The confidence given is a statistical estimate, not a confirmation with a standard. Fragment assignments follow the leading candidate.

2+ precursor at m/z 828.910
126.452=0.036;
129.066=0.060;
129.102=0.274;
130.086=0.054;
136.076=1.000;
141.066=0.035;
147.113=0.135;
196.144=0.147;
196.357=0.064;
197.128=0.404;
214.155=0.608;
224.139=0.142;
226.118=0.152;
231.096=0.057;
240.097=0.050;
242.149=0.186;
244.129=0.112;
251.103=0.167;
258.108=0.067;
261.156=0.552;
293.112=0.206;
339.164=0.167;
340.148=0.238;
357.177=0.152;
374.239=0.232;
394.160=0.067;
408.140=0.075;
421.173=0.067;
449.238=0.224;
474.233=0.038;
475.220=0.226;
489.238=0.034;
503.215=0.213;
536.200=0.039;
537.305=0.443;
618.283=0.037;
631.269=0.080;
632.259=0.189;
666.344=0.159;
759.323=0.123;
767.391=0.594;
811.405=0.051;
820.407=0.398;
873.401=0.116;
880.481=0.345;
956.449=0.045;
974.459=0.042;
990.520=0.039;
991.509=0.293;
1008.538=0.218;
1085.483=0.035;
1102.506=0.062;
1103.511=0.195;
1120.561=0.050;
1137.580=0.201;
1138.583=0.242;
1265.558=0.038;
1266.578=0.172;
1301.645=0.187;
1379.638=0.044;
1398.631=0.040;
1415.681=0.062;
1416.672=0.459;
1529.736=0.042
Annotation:
* 147.113 = y1
* 261.156 = y2
* 374.239 = y3
* 537.305 = y4
* 666.344 = y5
* 767.391 = y6
* 880.481 = y7
* 1008.538 = y8
* 1137.580 = y9
* 1415.681 = y11
* 242.149 = b2
* 357.177 = b3
* 129.102 = y1-H2O
* 130.086 = y1-NH3
* 244.129 = y2-NH3
* 990.520 = y8-H2O
* 991.509 = y8-NH3
* 1120.561 = y9-NH3
* 1398.631 = y11-NH3
* 224.139 = b2-H2O
* 339.164 = b3-H2O
* 340.148 = b3-NH3
* 503.215 = b4-NH3
* 631.269 = b5-H2O
* 632.259 = b5-NH3
* 759.323 = b6-H2O
* 873.401 = b7-NH3
* 974.459 = b8-NH3
* 1102.506 = b9-H2O
* 1265.558 = b10-H2O
* 1379.638 = b11-NH3
* 214.155 = a2
* 820.407 = precursor-NH3 2+
* 231.096 = internal TE
* 240.097 = internal EQ-H2O
* 258.108 = internal EQ
* 293.112 = internal YE
* 394.160 = internal TEY
* 408.140 = internal DYE
* 421.173 = internal YEQ
* 536.200 = internal DYEQ
* 136.076 = Y immonium
* 1138.583 = y9 13C
Assignment: QLDYEQLTEYLNK [secure, 99%]
Modifications: none
Elemental formula: C74H113N17O26
Protein match: Sorting nexin-4 (SMACR_02936, A0A8S8ZZN3)
Species: Sordaria macrospora
Order not shown by the fragments: Q1-L2

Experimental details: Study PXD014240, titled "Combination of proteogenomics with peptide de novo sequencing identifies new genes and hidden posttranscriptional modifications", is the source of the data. Sample from Sordaria macrospora. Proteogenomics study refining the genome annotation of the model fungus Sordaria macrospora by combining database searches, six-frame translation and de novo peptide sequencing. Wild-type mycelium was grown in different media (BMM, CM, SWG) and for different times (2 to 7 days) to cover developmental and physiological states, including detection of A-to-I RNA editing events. Digest: trypsin.